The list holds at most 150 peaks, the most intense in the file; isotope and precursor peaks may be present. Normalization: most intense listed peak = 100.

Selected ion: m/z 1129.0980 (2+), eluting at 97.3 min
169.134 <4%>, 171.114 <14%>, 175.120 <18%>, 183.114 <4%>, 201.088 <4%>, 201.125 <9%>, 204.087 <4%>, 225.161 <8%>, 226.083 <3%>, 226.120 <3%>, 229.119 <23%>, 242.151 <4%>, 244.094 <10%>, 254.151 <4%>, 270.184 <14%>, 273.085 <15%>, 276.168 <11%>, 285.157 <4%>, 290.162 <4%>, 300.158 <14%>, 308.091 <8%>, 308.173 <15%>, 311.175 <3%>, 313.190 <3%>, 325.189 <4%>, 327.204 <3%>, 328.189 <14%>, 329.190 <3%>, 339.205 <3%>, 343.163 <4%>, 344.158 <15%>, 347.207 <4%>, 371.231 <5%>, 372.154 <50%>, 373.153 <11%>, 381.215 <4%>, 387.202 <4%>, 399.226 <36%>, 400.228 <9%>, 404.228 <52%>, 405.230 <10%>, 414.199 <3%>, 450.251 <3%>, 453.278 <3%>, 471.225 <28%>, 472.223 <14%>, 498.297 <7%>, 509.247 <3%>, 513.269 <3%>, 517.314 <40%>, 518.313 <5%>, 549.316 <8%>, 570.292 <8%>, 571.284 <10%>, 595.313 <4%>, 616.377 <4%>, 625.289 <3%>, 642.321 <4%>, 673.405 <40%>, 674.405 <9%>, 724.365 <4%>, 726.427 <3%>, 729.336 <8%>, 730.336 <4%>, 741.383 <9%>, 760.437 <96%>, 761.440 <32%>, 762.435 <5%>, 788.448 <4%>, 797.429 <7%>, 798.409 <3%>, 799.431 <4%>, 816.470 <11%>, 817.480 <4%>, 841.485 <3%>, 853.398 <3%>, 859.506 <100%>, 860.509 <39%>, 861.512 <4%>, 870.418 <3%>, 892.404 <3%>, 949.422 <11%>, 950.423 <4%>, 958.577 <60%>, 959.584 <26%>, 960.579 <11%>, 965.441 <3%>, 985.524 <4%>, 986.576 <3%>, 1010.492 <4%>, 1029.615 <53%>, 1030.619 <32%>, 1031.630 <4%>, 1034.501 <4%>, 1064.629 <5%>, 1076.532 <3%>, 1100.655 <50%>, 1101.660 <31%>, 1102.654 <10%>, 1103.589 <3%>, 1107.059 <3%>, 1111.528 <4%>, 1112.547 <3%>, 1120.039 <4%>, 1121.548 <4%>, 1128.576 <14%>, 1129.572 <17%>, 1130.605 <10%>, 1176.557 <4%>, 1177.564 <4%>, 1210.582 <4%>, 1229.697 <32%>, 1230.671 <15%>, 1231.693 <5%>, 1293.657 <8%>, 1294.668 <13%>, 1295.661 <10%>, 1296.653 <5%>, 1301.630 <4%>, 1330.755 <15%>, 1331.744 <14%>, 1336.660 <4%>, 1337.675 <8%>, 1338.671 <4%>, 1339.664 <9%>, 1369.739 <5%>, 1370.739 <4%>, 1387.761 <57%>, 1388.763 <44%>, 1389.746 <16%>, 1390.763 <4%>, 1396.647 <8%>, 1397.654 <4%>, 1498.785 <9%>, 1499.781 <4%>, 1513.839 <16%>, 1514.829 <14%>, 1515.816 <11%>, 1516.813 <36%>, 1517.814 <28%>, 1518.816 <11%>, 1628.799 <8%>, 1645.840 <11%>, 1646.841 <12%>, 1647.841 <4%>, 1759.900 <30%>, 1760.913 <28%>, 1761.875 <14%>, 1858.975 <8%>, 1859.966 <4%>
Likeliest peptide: AVVEVNEEGTEAAVVSGVIGATR (99%)
Mods: none; Precursor error: +9.6 ppm; Intensity explained: 67%; From protein: Blood meal-induced serine protease inhibitor (A0A068EU07); Position in protein: 334-356; Protein's organism: Ixodes scapularis; Residues the ladder does not order: A1-V2
Annotated peaks: 171.114 b2, 175.120 y1, 201.088 internal EA, 201.125 internal VE-CO, 226.083 internal NE-H2O, 229.119 internal VE, 242.151 internal AAV, 244.094 internal NE, 270.184 b3, 276.168 y2, 327.204 internal GVIG, 328.189 internal VVE, 329.190 internal VVE iso1, 343.163 internal EVN, 347.207 y3, 371.231 a4, 381.215 b4-H2O, 387.202 y4-NH3, 399.226 b4, 400.228 b4 iso1, 404.228 y4, 405.230 y4 iso1, 498.297 b5, 517.314 y5, 518.313 y5 iso1, 595.313 b6-NH3, 616.377 y6, 673.405 y7, 674.405 y7 iso1, 724.365 b7-NH3, 741.383 b7, 760.437 y8, 761.440 y8 iso1, 853.398 b8-NH3, 859.506 y9, 860.509 y9 iso1, 861.512 y9 iso2, 870.418 b8, 958.577 y10, 959.584 y10 iso1, 960.579 y10 iso2, 1010.492 b10-H2O, 1029.615 y11, 1030.619 y11 iso1, 1031.630 y11 iso2, 1100.655 y12, 1101.660 y12 iso1, 1102.654 y12 iso2, 1210.582 b12-H2O, 1229.697 y13, 1330.755 y14, 1369.739 y15-H2O, 1370.739 y15-H2O iso1, 1387.761 y15, 1388.763 y15 iso1, 1498.785 y16-H2O, 1499.781 y16-H2O iso1, 1516.813 y16, 1517.814 y16 iso1, 1518.816 y16 iso2, 1645.840 y17, 1646.841 y17 iso1, 1647.841 y17 iso2, 1759.900 y18, 1760.913 y18 iso1, 1858.975 y19, 1859.966 y19 iso1

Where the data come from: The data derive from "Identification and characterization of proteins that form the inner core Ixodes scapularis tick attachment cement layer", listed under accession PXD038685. Organisms in this study: Ixodes scapularis and Oryctolagus cuniculus. The sample: extract: urea protein extract, trypsin digest. The protease here was trypsin. Acquisition instrument: Q Exactive HF.